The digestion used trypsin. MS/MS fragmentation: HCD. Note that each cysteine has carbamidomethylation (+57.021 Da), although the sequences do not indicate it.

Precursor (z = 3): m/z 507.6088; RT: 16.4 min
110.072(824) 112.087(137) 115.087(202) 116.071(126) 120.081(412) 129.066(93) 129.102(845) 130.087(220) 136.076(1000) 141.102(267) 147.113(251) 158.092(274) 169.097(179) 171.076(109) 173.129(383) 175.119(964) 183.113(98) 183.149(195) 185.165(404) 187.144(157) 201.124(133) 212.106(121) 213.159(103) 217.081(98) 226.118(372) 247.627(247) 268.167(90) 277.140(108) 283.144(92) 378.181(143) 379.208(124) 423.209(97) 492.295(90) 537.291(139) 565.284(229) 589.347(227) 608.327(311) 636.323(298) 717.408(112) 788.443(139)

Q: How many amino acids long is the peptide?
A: It has 15 residues.

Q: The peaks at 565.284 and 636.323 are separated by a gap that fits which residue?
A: A gap of 71.039 fits alanine (A), residue mass 71.037.

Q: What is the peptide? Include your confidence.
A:
#1 RHEAAAPAGAPLGFR [confident, 99%]

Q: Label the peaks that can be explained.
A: imm. H (110.072), imm. R-NH3 (112.087), imm. F (120.081), internal AG (129.066), internal AP-CO (141.102), y1-NH3 (158.092), internal AP (169.097), y1 (175.119), b3 2+ (212.106), internal PAG (226.118), b4 2+ (247.627), internal PLG (268.167), b2-NH3 (277.140), b5 2+ (283.144), y3 (379.208), b3 (423.209), y4 (492.295), a5 (537.291), b5 (565.284), y5 (589.347), a6 (608.327), b6 (636.323), y7 (717.408), y8 (788.443)

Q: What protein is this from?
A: Protein amnionless (AMN, Q9BXJ7), residues 393 to 407.

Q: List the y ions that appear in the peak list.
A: y1, y3, y4, y5, y7 and y8.

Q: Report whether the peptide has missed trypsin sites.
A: missed=1; after R1.

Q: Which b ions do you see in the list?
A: b3, b4, b5 and b6.